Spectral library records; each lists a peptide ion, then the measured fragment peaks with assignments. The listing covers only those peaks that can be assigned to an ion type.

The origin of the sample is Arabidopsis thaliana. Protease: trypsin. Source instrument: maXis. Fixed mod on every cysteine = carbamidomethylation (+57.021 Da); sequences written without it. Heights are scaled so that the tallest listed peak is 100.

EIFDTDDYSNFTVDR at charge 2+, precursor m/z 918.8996
215.140;42 "a2"
243.134;29 "b2"
290.146;41 "y2"
372.194;26 "b3-18"
389.217;34 "y3"
390.201;16 "b3"
447.135;18 "int. DTDD"
487.215;46 "b4-18"
490.262;97 "y4"
505.229;24 "b4"
588.266;52 "b5-18"
606.276;29 "b5"
637.331;39 "y5"
658.272;26 "y11-17^2"
703.291;24 "b6-18"
751.370;42 "y6"
788.826;44 "y13-18^2"
797.835;51 "y13^2"
818.316;21 "b7-18"
838.404;100 "y7"
1001.465;34 "y8"
1002.467;35 "y8 isotope"
1116.493;54 "y9"
1231.526;61 "y10"
1332.570;86 "y11"
1447.592;79 "y12"
1594.662;89 "y13"
Certainty: 0.99

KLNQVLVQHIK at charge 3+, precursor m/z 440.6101
397.255;76 "y3"
467.262;77 "b4-17"
484.285;86 "b4"
525.314;51 "y4"
566.328;50 "b5-17"
583.357;100 "b5"
624.383;52 "y5"
696.439;31 "b6"
737.468;74 "y6"
Certainty: 0.98

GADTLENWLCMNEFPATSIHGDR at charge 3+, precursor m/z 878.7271
244.094;12 "b3"
345.138;11 "b4"
430.230;22 "a5"
440.215;10 "b5-18"
458.219;20 "b5"
477.235;17 "y9^2"
484.228;11 "y4"
550.775;13 "y10^2"
587.270;16 "b6"
667.325;12 "y6-17"
684.287;19 "b7-17"
701.315;10 "b7"
737.837;33 "y13^2"
785.386;13 "y7"
817.853;55 "y14^2"
870.362;28 "b8-17"
874.399;76 "y15^2"
887.393;8 "b8"
953.476;100 "y9"
967.432;20 "y16^2"
983.440;20 "b9-17"
1024.466;58 "y17^2"
1088.984;74 "y18^2"
1144.495;12 "b20^2"
1145.511;25 "y19^2"
1681.685;10 "b14"
Certainty: 0.99

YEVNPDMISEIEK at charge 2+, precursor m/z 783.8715
265.119;25 "a2"
293.113;52 "b2"
343.162;10 "int. EVN"
392.184;19 "b3"
461.207;9 "int. MISE"
506.223;14 "b4"
518.281;8 "y4"
531.265;15 "y9^2"
588.282;6 "y10^2"
605.314;26 "y5"
673.287;8 "int. PDMISE"
718.399;14 "y6"
775.363;6 "parent-17^2"
849.442;10 "y7"
1044.502;10 "y9-17"
1061.521;100 "y9"
1175.555;34 "y10"
1274.626;18 "y11"
Certainty: 0.99

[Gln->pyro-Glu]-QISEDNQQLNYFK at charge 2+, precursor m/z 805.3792
294.180;73 "y2"
312.156;26 "b3"
425.179;16 "int. NYF"
441.201;13 "b4"
457.241;50 "y3"
484.247;13 "int. NQQL"
556.224;16 "b5"
571.285;100 "y4"
670.274;13 "b6"
684.368;32 "y5"
693.322;13 "y11^2"
798.325;28 "b7"
812.427;66 "y6"
909.366;18 "b8-17"
923.457;10 "y7-17"
926.384;32 "b8"
940.481;41 "y7"
1054.531;48 "y8"
1152.537;17 "y9-17"
1169.559;49 "y9"
Certainty: 0.99

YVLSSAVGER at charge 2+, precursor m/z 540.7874
235.144;42 "a2"
344.155;22 "y3-17"
359.194;10 "int. LSSA"
361.184;10 "y3"
443.227;16 "y4-17"
460.250;17 "y4"
531.290;19 "y5"
618.321;35 "y6"
705.351;63 "y7"
800.419;8 "y8-18"
818.437;100 "y8"
917.492;6 "y9"
Certainty: 0.99